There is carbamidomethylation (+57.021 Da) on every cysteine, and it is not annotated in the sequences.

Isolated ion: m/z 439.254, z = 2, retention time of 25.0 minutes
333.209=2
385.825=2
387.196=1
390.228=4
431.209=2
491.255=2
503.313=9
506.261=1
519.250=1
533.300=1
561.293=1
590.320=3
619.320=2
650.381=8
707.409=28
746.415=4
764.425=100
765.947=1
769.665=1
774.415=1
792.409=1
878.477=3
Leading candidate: LGGFLGSVK (almost certain, 99%)
Modified residues: none; Theoretical neutral mass: 876.5069 Da; From protein: BSD domain-containing protein (PDIGIT_LOCUS4894, A0A9W4U937); Protein's organism: Periconia digitata; Order not shown by the fragments: S7-K9
Peak labels:
333.209: y3
390.228: y4
503.313: y5
650.381: y6
707.409: y7
764.425: y8
746.415: y8-H2O

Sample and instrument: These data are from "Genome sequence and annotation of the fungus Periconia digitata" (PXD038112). Sample source (organism): Periconia digitata. The sample: strain: Y3 (CNCM I-4278); material: mycelium. The protease here was trypsin. Which instrument? timsTOF Pro.